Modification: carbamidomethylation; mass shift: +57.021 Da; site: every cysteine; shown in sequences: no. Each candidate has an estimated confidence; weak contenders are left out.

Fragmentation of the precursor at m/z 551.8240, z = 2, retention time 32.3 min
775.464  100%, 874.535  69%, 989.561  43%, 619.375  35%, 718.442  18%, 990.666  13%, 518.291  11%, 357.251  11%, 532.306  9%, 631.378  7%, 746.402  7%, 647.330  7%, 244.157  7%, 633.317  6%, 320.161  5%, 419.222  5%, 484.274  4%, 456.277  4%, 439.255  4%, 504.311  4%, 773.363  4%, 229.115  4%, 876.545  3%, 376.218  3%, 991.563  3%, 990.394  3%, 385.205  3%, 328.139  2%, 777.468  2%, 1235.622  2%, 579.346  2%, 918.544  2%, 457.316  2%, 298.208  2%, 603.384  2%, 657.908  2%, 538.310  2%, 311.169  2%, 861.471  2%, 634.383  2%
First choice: LDVGVYVLPK (99%)
Mods: none; Theoretical neutral mass: 1101.6434 Da; Mass error: -9.0 ppm; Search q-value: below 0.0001; Protein match: Adenosylhomocysteinase (PDIGIT_LOCUS579, A0A9W4XDB4); Protein positions: 450-459; Neutral mass: 1101.633 Da; Order not shown by the fragments: L8-K10
Marked peaks: y3 357.251; y5 619.375; y6 718.442; y7 775.464; y8 874.535; y9 989.561; b2 229.115; b4 385.205; b5 484.274; b6 647.330; b7 746.402; a5 456.277; int(YVL) 376.218; int(VGVY) 419.222

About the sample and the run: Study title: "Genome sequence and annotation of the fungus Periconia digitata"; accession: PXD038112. The sample comes from Periconia digitata. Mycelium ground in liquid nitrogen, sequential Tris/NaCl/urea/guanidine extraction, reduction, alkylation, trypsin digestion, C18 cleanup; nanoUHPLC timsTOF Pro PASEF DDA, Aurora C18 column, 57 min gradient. Cleavage enzyme: trypsin. Tandem mass spectra were obtained on timsTOF Pro.